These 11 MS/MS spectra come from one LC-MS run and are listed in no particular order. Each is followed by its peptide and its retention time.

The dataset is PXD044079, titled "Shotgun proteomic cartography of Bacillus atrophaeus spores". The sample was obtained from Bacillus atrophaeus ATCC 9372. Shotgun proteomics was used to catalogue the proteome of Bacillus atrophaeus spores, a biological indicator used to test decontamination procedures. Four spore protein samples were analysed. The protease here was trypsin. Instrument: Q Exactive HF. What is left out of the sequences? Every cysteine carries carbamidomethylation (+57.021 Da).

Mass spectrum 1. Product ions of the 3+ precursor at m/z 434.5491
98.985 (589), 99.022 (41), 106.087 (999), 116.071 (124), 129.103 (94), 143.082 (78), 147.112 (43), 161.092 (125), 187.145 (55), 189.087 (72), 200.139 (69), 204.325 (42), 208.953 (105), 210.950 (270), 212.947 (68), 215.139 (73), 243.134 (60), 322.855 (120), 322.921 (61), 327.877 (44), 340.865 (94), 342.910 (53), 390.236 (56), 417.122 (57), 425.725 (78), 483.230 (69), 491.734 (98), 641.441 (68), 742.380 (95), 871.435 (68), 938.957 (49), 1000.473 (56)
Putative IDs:
1. STLEESQHTAAK	0.99
Peak assignments:
- y1-18, 129.103
- y1, 147.112
- a2, 161.092
- b2, 189.087
- y2-18, 200.139
- y4, 390.236
- y9-18^2, 491.734
- y7, 742.380
- y8, 871.435
- y9, 1000.473
Recorded at 14.7 min

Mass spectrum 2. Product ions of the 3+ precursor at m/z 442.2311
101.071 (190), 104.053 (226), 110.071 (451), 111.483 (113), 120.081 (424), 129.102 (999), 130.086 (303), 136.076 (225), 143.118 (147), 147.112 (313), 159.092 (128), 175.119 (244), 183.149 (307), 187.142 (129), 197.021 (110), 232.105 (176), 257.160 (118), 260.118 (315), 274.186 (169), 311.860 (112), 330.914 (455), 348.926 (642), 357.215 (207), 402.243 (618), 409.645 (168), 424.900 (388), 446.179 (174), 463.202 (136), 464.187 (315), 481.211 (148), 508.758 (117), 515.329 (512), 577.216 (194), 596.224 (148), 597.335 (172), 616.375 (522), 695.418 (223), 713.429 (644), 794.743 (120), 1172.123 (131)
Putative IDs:
1. QQHSMPTIQVR	0.99
Peak assignments:
- a1, 101.071
- imm M, 104.053
- imm H, 110.071
- y1, 175.119
- b4-18^2, 232.105
- y2-17, 257.160
- y2, 274.186
- y6^2, 357.215
- y3, 402.243
- b4-18, 463.202
- b4-17, 464.187
- b4, 481.211
- y4, 515.329
- y5, 616.375
- y6-18, 695.418
- y6, 713.429
Recorded at 42.7 min

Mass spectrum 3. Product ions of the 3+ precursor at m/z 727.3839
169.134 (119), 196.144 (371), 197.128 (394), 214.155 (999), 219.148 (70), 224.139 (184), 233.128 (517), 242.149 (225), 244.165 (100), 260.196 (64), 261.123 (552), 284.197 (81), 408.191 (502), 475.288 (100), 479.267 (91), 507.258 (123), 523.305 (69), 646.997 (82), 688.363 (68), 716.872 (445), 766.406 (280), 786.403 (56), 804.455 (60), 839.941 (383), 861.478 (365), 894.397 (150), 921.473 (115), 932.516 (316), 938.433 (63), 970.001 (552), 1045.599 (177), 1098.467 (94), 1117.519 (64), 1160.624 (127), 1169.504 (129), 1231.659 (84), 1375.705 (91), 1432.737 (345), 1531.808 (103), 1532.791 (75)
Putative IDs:
1. QIPYFVGGSADLAGSNKTNIK	0.99
Peak assignments:
- a2, 214.155
- b2-18, 224.139
- internal PY-28, 233.128
- b2, 242.149
- y2, 260.196
- internal PY, 261.123
- internal PYF, 408.191
- y4, 475.288
- internal PYFV, 507.258
- y10^2, 523.305
- y19^3, 646.997
- y14^2, 688.363
- y15^2, 716.872
- y16^2, 766.406
- y7, 804.455
- y17^2, 839.941
- y8, 861.478
- y18^2, 921.473
- y9, 932.516
- y19^2, 970.001
- y10, 1045.599
- y11, 1160.624
- y12, 1231.659
- y14, 1375.705
- y15, 1432.737
- y16, 1531.808
Recorded at 82.3 min

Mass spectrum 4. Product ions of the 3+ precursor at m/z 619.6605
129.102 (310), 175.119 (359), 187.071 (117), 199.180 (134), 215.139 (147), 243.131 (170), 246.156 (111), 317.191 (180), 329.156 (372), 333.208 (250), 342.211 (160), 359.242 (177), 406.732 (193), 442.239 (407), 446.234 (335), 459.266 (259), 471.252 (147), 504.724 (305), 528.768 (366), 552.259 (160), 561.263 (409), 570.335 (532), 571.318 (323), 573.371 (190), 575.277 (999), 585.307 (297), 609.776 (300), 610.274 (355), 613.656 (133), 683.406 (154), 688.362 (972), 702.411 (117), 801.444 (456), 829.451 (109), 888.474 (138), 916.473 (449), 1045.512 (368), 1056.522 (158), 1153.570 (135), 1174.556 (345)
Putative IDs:
1. RGDIKIEEDLIEEAAR	0.99
Peak assignments:
- y1, 175.119
- internal IE-28, 215.139
- internal IE, 243.131
- y2, 246.156
- y3, 317.191
- b3, 329.156
- b6-18^2, 333.208
- b6^2, 342.211
- b7^2, 406.732
- b4, 442.239
- y4, 446.234
- b8^2, 471.252
- b9^2, 528.768
- b5, 570.335
- y5, 575.277
- b10^2, 585.307
- parent-18^3, 613.656
- y6, 688.362
- y7, 801.444
- y8, 916.473
- y9, 1045.512
- b9, 1056.522
- y10, 1174.556
Probable co-eluting peptide: ANIDRLVGGAGEETIIAR [z=3] - y3 359.242, y5 573.371, y6 702.411, y8 888.474
Recorded at 81.1 min

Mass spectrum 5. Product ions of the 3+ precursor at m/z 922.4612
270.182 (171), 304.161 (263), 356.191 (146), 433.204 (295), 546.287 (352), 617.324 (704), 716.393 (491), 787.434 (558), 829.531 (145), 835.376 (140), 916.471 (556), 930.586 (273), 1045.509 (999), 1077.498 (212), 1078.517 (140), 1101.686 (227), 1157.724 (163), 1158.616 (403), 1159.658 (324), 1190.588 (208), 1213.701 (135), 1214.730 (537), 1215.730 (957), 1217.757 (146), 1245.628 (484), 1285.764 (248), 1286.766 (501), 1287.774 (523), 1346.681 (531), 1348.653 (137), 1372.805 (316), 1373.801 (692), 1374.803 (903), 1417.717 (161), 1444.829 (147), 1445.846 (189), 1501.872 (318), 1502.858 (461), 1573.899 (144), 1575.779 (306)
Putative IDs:
1. ELKDNGCFLIGTATSIEEAVALEER	0.99
Peak assignments:
- y2, 304.161
- y3, 433.204
- y4, 546.287
- y5, 617.324
- y6, 716.393
- y7, 787.434
- y8, 916.471
- y9, 1045.509
- b9, 1077.498
- b10, 1190.588
- y11, 1245.628
- y12, 1346.681
- b12, 1348.653
- y13, 1417.717
- y15, 1575.779
Recorded at 116.5 min

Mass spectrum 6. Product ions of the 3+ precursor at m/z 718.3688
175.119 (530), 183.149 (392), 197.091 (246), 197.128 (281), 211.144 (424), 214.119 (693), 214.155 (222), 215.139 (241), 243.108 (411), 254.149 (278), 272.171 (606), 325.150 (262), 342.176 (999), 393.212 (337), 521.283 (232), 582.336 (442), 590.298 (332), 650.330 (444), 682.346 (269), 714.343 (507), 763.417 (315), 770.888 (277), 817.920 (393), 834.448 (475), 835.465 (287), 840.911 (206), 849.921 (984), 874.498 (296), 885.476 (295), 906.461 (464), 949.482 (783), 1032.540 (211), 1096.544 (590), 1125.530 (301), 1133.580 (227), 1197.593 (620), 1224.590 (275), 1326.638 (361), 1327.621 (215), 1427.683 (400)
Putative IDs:
1. VNQIGTLTETFDAIEM(ox)AKR	0.99
Peak assignments:
- y1, 175.119
- b2-17, 197.091
- internal TL-18, 197.128
- b2, 214.119
- internal TL, 215.139
- internal NQ, 243.108
- b3-17, 325.150
- b3, 342.176
- y4, 521.283
- y10-18^2, 590.298
- y5, 650.330
- y12-64^2, 682.346
- y12^2, 714.343
- y6, 763.417
- y13^2, 770.888
- y15-64^2, 817.920
- y7, 834.448
- y15-18^2, 840.911
- y15^2, 849.921
- y8-64, 885.476
- y16^2, 906.461
- y8, 949.482
- y9-64, 1032.540
- y9, 1096.544
- y10, 1197.593
- y11, 1326.638
- y12, 1427.683
Recorded at 107.3 min

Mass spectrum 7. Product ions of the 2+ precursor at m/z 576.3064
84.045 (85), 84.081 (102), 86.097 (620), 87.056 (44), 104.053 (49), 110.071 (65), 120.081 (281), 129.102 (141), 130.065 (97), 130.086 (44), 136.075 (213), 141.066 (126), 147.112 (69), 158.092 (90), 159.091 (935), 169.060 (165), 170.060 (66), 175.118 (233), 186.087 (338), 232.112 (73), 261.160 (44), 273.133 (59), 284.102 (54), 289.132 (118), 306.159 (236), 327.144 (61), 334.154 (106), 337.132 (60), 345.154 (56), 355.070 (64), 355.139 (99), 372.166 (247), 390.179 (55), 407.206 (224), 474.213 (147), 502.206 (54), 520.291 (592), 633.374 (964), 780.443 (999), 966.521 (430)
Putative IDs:
1. ANWFILTMR	0.99
Peak assignments:
- imm L/I, 86.097
- imm N, 87.056
- imm M, 104.053
- imm F, 120.081
- a2, 158.092
- imm W, 159.091
- b2-17, 169.060
- y1, 175.118
- b2, 186.087
- internal FI, 261.160
- y2-17, 289.132
- y2, 306.159
- internal WF, 334.154
- b3-17, 355.139
- b3, 372.166
- y3-17, 390.179
- y3, 407.206
- b4-17, 502.206
- y4, 520.291
- y5, 633.374
- y6, 780.443
- y7, 966.521
Recorded at 111.8 min

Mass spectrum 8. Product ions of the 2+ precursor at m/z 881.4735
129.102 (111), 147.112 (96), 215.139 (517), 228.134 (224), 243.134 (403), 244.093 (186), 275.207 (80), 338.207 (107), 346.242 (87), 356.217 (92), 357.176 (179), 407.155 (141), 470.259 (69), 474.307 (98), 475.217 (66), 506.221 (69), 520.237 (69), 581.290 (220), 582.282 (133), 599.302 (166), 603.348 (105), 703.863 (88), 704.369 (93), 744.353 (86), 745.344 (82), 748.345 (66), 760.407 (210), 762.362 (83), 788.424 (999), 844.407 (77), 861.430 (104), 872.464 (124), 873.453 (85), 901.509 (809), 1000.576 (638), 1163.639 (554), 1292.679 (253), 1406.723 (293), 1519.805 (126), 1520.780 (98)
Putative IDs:
1. EILNEYVIGQEQAKK	0.99
Peak assignments:
- y1-18, 129.102
- y1, 147.112
- a2, 215.139
- internal LN, 228.134
- b2, 243.134
- internal NE, 244.093
- y2, 275.207
- b3-18, 338.207
- y3, 346.242
- b3, 356.217
- internal LNE, 357.176
- internal NEY, 407.155
- b4, 470.259
- y4, 474.307
- internal NEYV, 506.221
- internal LNEY, 520.237
- b5-18, 581.290
- b5, 599.302
- y5, 603.348
- y12^2, 703.863
- y12^2 13C, 704.369
- b6-18, 744.353
- b6-17, 745.344
- y13^2, 760.407
- b6, 762.362
- y7, 788.424
- b7-17, 844.407
- b7, 861.430
- parent-18^2, 872.464
- y8, 901.509
- y9, 1000.576
- y10, 1163.639
- y11, 1292.679
- y12, 1406.723
- y13, 1519.805
Recorded at 68.3 min

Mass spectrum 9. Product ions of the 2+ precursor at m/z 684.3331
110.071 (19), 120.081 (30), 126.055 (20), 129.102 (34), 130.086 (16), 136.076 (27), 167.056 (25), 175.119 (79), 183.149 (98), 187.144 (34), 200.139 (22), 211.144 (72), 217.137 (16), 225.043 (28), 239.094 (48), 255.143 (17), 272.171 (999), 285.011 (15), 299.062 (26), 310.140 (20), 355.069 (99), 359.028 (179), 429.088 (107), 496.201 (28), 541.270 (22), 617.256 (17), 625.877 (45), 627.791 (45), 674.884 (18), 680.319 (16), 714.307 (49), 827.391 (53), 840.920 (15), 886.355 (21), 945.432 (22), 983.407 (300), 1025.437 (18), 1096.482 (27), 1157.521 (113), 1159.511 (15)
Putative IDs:
1. IPPDGEAFPGDPR	0.99
Peak assignments:
- imm F, 120.081
- y1, 175.119
- a2, 183.149
- b2, 211.144
- y2-17, 255.143
- y2, 272.171
- internal PPD, 310.140
- internal PPDGE, 496.201
- y5, 541.270
- internal PDGEAF, 617.256
- y12^2, 627.791
- b7, 680.319
- b8, 827.391
- y9, 945.432
- b11, 1096.482
- y11, 1157.521
Recorded at 68.9 min

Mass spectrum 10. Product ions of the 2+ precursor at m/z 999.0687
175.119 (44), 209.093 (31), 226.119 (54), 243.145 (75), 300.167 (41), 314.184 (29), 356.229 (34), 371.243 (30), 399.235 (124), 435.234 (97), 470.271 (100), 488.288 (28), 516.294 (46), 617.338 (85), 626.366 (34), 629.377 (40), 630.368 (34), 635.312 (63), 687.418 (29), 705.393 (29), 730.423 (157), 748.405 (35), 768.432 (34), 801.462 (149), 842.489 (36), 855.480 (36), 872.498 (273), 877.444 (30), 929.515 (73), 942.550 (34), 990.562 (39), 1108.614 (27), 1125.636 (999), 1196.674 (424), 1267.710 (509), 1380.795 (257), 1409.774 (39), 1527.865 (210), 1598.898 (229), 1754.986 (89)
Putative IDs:
1. NKGVAFLAAPVSGGVIGAVNR	0.99
Peak assignments:
- y1, 175.119
- b2-17, 226.119
- b2, 243.145
- b3, 300.167
- internal KGVA, 356.229
- b4, 399.235
- b5, 470.271
- b6, 617.338
- y6, 629.377
- b7, 730.423
- y8-17, 768.432
- b8, 801.462
- y9, 842.489
- b9-17, 855.480
- b9, 872.498
- y10, 929.515
- parent-17^2, 990.562
- y12-17, 1108.614
- y12, 1125.636
- y13, 1196.674
- y14, 1267.710
- y15, 1380.795
- y16, 1527.865
- y17, 1598.898
- y19, 1754.986
Recorded at 93.3 min

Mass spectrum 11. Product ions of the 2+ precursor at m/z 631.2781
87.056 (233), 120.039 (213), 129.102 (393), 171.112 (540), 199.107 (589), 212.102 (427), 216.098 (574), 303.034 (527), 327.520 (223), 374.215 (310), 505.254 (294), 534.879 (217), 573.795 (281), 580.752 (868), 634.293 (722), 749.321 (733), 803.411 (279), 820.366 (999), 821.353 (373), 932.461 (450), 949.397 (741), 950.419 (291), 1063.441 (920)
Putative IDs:
1. TPNEADEMAQR	0.99
Peak assignments:
- imm N, 87.056
- a2, 171.112
- b2, 199.107
- internal PN, 212.102
- y3, 374.215
- y4, 505.254
- y10^2, 580.752
- y5, 634.293
- y6, 749.321
- y7, 820.366
- y8, 949.397
- y9, 1063.441
Recorded at 32.2 min